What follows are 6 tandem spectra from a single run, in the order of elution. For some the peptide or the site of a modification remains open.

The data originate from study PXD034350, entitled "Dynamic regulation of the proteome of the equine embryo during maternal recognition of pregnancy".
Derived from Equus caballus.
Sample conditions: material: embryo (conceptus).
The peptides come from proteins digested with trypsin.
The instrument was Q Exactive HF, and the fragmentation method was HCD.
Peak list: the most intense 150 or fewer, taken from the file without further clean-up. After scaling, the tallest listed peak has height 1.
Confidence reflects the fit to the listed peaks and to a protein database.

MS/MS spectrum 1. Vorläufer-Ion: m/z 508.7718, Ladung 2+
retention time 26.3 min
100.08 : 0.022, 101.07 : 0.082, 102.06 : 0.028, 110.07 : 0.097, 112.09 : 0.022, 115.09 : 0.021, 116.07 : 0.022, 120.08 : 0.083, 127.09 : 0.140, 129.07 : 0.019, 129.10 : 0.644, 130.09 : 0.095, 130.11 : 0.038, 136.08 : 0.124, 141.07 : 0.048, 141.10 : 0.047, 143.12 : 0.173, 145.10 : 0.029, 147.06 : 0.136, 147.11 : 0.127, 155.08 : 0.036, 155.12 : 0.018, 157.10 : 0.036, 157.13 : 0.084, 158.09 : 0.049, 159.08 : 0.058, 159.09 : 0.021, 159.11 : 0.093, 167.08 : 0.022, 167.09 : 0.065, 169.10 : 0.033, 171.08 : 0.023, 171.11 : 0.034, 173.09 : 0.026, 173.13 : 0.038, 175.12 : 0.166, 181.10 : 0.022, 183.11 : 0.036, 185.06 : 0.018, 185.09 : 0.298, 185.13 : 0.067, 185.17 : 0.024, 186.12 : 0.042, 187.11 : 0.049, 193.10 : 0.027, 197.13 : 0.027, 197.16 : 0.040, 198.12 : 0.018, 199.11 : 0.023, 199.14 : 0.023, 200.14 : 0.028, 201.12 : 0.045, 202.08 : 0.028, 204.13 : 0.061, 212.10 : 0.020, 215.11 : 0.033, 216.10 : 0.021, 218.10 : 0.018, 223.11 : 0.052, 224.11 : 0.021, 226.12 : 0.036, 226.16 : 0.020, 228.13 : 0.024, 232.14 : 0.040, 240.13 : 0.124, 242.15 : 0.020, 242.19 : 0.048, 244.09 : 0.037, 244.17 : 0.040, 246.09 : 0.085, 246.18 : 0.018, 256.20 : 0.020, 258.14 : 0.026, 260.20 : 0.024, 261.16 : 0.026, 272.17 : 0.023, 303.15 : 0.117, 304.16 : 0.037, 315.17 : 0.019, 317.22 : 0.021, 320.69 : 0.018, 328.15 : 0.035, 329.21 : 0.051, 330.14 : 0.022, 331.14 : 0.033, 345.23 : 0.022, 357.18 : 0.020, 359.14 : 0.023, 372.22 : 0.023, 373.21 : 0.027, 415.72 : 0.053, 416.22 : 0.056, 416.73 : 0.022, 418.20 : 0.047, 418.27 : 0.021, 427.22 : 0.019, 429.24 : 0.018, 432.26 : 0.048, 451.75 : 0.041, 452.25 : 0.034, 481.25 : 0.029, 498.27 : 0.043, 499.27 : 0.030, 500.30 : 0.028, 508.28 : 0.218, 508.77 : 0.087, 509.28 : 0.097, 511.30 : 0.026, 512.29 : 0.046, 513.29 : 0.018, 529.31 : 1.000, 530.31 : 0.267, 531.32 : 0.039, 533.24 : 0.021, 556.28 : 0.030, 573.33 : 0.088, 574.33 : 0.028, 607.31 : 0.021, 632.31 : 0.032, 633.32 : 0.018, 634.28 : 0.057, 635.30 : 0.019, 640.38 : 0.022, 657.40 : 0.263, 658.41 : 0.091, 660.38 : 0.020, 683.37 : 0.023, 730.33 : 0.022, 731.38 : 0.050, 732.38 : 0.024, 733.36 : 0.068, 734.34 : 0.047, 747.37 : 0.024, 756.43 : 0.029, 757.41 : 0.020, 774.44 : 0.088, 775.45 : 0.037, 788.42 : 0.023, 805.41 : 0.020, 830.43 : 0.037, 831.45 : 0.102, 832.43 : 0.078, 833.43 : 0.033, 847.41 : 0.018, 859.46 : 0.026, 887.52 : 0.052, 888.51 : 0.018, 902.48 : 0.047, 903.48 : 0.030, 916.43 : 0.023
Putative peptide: AIVVTDGE[Carbamidomethyl]R
Reliability: speculative, 35%
Competing matches: none in contention
Matched peaks: immonium R-NH3 at 112.09 | a2 at 157.13 | y1-NH3 at 158.09 | y1 at 175.12 | b2 at 185.13 | a3 at 256.20 | y3 at 418.20 | y4 at 533.24 | y5 at 634.28

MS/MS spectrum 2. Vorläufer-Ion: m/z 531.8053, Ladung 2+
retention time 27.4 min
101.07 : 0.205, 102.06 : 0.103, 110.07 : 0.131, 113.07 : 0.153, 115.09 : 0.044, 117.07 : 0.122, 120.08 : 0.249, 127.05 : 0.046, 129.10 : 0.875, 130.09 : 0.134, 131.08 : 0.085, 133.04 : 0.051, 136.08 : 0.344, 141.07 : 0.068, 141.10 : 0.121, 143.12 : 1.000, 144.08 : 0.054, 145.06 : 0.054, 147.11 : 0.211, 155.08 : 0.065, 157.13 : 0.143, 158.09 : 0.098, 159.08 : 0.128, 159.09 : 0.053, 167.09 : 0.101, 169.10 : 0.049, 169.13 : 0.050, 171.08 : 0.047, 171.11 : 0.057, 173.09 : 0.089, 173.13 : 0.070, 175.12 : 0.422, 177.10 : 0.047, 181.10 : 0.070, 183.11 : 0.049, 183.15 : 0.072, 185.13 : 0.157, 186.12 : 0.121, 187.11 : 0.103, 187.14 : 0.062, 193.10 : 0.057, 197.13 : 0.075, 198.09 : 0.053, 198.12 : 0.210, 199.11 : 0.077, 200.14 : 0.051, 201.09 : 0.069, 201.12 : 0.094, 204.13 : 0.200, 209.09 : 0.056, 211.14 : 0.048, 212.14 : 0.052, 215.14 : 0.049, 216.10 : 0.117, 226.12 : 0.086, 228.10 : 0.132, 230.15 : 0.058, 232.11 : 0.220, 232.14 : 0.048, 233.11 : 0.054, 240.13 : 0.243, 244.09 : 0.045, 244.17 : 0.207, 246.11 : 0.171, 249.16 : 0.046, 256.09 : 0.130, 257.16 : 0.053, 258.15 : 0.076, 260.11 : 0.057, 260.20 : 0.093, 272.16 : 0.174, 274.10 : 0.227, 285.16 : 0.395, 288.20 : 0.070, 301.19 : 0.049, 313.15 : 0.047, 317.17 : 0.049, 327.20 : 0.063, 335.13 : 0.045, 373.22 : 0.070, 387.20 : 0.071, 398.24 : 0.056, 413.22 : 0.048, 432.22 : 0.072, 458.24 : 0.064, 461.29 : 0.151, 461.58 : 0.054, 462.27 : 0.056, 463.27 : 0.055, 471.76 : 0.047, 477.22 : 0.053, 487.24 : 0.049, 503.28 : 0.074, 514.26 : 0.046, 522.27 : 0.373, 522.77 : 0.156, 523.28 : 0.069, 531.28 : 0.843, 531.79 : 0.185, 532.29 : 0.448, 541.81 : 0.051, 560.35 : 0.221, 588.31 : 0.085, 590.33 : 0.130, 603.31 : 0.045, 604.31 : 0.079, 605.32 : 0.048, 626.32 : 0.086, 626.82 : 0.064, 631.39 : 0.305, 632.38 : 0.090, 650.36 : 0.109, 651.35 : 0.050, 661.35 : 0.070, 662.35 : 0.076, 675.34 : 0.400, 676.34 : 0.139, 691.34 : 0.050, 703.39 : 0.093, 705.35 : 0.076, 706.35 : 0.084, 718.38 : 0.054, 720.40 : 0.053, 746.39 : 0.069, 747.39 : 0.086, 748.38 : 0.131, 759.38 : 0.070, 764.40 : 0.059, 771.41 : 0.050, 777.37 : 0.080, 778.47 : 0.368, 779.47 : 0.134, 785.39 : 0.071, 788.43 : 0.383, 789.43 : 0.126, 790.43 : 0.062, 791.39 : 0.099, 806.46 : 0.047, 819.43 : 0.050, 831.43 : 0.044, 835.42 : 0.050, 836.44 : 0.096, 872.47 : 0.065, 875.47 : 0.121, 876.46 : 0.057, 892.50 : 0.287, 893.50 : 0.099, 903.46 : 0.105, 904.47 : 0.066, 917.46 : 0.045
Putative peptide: [Carbamidomethyl]-LNFAVASRK
Reliability: good, 85%
Competing matches: none in contention
Formula: C47H79N15O13
Theoretical neutral mass: 1061.5982 Da
Share of listed intensity explained: 28%
Order taken from the database: A6-R8
Matched peaks: immonium F at 120.08 | y1-H2O at 129.10 | y1-NH3 at 130.09 | a1 at 143.12 | y1 at 147.11 | b1 at 171.11 | int. VAS-H2O at 240.13 | a2 at 257.16 | int. VAS at 258.15 | b2 at 285.16 | y3-NH3 at 373.22 | b3 at 432.22 | y4 at 461.29 | y5 at 560.35 | y6 at 631.39 | y7 at 778.47 | y7 13C at 779.47 | y8-NH3 at 875.47 | y8 at 892.50 | y8 13C at 893.50

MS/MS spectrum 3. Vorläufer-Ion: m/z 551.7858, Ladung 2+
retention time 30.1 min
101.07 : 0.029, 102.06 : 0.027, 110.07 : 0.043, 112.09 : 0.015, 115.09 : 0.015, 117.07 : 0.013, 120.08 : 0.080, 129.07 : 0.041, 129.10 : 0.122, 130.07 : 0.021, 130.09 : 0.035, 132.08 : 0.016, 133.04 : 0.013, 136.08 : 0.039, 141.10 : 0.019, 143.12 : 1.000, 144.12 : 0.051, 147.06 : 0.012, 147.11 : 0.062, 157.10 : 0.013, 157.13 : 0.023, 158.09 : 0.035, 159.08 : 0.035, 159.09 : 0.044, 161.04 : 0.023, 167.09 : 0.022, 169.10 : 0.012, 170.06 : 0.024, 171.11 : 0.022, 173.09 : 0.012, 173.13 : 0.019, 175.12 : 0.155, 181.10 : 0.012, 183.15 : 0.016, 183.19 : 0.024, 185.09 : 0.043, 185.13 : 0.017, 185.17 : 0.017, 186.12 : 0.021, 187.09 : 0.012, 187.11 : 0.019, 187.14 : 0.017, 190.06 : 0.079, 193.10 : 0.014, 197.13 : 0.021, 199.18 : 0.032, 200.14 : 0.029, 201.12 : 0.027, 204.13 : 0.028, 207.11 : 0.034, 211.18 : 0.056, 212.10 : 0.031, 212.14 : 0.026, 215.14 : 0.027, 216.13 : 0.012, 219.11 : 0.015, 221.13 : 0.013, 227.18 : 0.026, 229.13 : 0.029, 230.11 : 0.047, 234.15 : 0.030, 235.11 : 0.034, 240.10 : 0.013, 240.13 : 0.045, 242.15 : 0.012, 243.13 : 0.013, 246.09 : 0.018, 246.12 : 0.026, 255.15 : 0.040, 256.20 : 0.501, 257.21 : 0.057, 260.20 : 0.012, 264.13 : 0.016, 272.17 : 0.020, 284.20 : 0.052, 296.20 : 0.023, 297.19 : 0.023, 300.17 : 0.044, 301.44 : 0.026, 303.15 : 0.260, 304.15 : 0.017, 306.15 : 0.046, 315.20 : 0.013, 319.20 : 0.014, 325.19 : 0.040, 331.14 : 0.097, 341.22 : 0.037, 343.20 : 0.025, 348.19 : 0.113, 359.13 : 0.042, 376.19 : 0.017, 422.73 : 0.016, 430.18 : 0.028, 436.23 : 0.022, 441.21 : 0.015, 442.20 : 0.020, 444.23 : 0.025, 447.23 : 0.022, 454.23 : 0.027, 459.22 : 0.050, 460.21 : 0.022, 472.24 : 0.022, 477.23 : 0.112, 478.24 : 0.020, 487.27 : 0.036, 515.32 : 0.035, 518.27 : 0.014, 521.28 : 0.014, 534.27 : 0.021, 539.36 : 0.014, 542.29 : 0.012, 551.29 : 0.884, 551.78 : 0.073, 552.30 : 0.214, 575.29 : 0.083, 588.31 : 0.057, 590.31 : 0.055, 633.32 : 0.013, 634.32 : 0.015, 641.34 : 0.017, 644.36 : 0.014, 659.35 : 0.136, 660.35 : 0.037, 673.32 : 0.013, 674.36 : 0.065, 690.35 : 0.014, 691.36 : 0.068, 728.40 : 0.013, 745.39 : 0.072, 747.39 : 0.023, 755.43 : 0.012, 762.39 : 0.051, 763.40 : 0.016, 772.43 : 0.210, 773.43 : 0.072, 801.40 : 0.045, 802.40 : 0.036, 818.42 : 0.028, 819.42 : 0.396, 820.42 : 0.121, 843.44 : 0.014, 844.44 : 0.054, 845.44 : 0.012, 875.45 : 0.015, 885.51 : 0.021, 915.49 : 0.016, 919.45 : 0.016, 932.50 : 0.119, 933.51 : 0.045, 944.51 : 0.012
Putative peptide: [Carbamidomethyl]-C[Carbamidomethyl]LIATGGTPR
Reliability: fair, 75%
Competing matches: none in contention
Matched peaks: immonium R-NH3 at 112.09 | immonium C(cam) at 133.04 | y1-NH3 at 158.09 | y1 at 175.12 | a1 at 190.06 | y2-NH3 at 255.15 | y2 at 272.17 | a2 at 303.15 | a2 13C at 304.15 | b2 at 331.14 | b3 at 444.23 | y5 at 487.27 | y6 at 588.31 | y7-H2O at 641.34 | y7 at 659.35 | y7 13C at 660.35 | y8 at 772.43 | y8 13C at 773.43 | y9 at 885.51

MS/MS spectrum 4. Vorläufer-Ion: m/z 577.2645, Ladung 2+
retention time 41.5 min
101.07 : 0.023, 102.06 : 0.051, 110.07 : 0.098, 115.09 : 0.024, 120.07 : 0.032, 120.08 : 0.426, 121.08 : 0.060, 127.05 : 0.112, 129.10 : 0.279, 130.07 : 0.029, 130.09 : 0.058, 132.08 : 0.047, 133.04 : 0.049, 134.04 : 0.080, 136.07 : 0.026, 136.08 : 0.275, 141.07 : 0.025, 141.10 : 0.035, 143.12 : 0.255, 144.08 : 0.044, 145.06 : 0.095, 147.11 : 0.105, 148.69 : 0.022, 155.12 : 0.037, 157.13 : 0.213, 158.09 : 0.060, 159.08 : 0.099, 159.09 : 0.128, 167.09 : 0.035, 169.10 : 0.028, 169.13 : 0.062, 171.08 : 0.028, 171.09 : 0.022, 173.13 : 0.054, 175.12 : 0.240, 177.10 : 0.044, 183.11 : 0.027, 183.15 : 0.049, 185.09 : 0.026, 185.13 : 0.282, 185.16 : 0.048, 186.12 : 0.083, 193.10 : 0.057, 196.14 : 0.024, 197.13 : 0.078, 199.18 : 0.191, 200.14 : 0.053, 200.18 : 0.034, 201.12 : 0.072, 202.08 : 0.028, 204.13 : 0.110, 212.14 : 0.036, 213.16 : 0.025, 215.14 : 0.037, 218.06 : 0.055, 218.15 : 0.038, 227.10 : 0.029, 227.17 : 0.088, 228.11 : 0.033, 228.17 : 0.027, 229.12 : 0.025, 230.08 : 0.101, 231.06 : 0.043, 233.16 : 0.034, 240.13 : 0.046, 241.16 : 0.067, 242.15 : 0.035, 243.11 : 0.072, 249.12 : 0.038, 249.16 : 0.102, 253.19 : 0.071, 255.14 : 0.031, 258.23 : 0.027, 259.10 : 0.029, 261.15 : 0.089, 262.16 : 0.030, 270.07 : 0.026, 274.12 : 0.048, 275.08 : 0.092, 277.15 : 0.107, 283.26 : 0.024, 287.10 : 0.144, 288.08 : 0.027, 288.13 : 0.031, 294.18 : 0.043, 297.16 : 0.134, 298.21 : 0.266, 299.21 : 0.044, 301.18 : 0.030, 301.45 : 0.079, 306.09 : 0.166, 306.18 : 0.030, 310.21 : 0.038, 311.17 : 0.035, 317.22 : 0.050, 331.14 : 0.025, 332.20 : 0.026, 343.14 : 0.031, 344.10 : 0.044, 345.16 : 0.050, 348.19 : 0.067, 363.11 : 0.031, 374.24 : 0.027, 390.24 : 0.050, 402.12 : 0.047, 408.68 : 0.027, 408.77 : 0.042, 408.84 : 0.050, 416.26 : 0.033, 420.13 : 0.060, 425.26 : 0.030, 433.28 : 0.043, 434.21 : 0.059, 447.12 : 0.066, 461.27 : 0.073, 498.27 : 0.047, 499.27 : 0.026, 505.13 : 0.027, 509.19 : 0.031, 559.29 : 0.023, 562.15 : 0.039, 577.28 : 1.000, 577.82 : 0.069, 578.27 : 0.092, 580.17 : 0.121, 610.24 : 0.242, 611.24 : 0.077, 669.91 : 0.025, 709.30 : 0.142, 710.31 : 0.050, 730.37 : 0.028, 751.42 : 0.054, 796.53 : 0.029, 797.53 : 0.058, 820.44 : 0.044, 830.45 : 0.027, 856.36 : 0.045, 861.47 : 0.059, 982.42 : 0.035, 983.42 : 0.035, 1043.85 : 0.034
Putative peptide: ALLYLC[Carbamidomethyl]GGD[Carbamidomethyl]D
Reliability: fair, 70%
Competing matches: none in contention
Matched peaks: immonium C(cam) at 133.04 | y1 at 134.04 | immonium Y at 136.08 | a2 at 157.13 | b2 at 185.13 | int. C[Carbamidomethyl]GG at 275.08 | int. GGD[Carbamidomethyl] at 287.10 | y2-H2O at 288.08 | b3 at 298.21 | y2 at 306.09 | y3 at 363.11 | int. LLY at 390.24 | y4-H2O at 402.12 | y4 at 420.13 | a4 at 433.28 | int. C[Carbamidomethyl]GGD[Carbamidomethyl] at 447.12 | b4 at 461.27 | y5-H2O at 562.15 | y5 at 580.17

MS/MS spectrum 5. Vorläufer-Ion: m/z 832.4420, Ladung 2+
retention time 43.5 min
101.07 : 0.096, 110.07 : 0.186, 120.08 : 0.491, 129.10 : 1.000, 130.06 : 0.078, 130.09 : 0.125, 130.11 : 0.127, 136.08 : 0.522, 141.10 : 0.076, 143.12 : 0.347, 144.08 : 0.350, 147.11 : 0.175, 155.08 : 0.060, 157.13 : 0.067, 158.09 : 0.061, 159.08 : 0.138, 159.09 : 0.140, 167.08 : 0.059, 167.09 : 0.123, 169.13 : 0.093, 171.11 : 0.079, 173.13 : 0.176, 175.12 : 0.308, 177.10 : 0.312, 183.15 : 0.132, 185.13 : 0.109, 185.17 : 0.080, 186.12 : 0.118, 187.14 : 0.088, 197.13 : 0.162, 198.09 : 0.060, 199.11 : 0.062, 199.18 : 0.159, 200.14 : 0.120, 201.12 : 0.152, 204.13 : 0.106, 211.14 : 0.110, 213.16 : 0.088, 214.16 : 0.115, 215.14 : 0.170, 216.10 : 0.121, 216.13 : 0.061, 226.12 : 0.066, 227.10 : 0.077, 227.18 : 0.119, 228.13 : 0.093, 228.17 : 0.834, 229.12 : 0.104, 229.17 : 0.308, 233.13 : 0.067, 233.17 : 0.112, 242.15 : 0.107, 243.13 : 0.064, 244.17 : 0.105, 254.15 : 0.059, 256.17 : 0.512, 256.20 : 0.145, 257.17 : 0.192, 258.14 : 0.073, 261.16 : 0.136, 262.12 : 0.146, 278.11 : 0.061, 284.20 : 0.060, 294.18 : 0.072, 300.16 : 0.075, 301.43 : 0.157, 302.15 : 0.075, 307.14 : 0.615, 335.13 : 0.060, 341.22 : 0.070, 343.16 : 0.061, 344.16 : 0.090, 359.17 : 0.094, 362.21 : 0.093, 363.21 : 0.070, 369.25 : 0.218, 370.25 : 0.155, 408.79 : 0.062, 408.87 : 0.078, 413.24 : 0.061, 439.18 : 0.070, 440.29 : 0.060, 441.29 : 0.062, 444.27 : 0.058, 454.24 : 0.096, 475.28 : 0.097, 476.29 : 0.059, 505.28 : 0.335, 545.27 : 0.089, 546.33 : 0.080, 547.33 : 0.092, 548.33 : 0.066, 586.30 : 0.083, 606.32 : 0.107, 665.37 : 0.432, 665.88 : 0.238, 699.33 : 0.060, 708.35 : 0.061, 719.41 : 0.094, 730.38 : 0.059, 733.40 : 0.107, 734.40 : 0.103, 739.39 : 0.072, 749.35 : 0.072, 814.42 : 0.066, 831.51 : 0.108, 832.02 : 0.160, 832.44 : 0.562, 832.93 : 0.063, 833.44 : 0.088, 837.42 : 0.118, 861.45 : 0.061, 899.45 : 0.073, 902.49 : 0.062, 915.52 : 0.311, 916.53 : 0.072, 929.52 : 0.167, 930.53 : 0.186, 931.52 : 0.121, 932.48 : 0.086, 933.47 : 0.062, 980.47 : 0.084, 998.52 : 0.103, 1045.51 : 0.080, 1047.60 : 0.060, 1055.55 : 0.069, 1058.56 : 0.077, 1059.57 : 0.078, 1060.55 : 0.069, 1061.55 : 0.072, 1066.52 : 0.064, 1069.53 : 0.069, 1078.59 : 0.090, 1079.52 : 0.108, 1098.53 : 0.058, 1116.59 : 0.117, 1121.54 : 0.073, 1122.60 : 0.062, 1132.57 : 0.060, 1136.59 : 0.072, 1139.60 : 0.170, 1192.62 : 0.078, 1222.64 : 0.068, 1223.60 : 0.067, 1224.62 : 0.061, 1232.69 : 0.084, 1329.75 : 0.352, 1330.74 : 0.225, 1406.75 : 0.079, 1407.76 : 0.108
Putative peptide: [Carbamidomethyl]-FPGINYPVLTPNFK
Reliability: fair, 70%
Competing matches: none in contention
Matched peaks: immonium F at 120.08 | y1-H2O at 129.10 | y1-NH3 at 130.09 | y1-H2O 13C at 130.11 | immonium Y at 136.08 | y1 at 147.11 | a1 at 177.10 | y2 at 294.18 | b2 at 302.15 | b3 at 359.17 | b4-H2O at 454.24 | y4 at 505.28 | int. PGINY at 545.27 | b5 at 586.30 | y5 at 606.32 | y6 at 719.41 | b6 at 749.35 | precursor(2+) at 832.44 | y8 at 915.52 | y8 13C at 916.53 | b9 at 1058.56 | b9 13C at 1059.57 | y9-NH3 at 1061.55 | y9 at 1078.59 | y10 at 1192.62

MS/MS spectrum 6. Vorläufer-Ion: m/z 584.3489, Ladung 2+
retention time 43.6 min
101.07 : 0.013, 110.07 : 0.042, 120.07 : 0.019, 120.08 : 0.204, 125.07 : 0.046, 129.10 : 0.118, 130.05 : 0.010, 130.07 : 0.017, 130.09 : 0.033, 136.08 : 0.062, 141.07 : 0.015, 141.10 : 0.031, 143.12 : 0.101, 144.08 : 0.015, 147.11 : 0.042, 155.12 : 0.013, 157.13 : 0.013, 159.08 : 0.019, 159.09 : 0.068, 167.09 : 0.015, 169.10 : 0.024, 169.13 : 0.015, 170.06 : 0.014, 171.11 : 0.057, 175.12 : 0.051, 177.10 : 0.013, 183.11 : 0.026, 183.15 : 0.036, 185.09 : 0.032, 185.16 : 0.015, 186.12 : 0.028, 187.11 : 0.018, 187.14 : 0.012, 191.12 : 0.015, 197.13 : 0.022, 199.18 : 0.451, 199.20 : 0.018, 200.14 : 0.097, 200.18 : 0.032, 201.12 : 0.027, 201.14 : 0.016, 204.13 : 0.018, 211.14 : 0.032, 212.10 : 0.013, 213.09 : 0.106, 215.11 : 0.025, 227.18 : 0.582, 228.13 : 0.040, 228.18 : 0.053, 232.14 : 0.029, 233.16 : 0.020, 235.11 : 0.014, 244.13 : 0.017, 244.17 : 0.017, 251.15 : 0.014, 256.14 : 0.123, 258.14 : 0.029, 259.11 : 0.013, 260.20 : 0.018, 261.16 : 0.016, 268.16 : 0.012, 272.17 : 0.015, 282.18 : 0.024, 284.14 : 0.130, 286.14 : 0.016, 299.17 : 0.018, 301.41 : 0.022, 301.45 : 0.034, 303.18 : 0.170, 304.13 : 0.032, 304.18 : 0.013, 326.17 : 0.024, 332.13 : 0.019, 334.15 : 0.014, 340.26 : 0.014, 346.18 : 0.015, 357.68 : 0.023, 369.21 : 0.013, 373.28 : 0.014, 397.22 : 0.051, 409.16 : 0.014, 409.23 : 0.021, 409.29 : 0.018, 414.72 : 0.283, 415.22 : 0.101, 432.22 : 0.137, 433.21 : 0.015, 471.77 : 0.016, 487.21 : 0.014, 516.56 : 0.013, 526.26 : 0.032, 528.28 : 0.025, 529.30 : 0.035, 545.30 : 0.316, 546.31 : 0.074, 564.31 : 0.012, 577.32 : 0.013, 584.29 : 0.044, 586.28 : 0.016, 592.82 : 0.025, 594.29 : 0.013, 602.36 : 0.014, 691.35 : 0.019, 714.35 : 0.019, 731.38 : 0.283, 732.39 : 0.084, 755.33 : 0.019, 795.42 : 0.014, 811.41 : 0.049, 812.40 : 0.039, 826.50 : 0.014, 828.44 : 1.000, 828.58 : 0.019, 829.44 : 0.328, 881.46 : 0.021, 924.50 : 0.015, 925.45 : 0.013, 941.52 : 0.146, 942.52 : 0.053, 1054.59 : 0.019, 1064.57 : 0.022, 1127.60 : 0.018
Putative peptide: unidentified